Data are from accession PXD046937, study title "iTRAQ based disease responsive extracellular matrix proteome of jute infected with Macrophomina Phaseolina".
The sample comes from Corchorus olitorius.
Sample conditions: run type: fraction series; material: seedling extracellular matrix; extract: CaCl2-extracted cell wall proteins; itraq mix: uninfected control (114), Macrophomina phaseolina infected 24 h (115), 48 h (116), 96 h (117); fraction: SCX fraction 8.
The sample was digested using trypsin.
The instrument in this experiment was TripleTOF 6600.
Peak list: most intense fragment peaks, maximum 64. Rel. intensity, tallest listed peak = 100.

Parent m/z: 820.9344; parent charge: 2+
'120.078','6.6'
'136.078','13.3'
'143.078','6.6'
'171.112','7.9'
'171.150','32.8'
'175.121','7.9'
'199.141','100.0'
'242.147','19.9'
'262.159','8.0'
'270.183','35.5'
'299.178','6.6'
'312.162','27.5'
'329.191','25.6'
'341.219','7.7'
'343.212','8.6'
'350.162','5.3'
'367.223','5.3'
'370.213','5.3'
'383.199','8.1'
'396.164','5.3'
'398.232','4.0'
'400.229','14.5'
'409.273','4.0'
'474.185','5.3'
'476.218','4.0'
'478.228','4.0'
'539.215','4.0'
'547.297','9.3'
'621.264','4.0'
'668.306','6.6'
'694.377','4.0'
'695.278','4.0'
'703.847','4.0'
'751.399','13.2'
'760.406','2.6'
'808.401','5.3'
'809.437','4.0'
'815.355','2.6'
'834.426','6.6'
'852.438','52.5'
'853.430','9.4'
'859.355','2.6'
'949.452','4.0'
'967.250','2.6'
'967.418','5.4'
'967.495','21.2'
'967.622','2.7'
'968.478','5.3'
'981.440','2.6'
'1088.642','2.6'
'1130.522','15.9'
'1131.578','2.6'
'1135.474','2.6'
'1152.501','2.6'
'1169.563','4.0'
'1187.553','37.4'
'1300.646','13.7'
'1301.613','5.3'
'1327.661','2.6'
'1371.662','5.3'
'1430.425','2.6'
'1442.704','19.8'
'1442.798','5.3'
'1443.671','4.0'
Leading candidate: VVAALGYDTGFFAPGR
Estimated probability: 90%
Mods: none
Precursor error: +11.2 ppm
Backbone bonds with an ion: 13 of 15
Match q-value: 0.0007
Order taken from the database: P14-G15
Annotation:
y1 +R	175.121
y3 +PG	329.191
y4 +A	400.229
y5 +F	547.297
y6 +F	694.377
y7 +G	751.399
y8 +T	852.438
y9 +D	967.495
y10 +Y	1130.522
y11 +G	1187.553
y12 +L	1300.646
y13 +A	1371.662
y14 +A	1442.704
b2 +VV	199.141
b3 +A	270.183
b4 +A	341.219
y3-NH3	312.162
y4-NH3	383.199
y8-H2O	834.426
y9-H2O	949.452
y11-H2O	1169.563
a2	171.150
VA internal	171.112
VAA internal	242.147
immonium Y	136.078
y8 isotope	853.430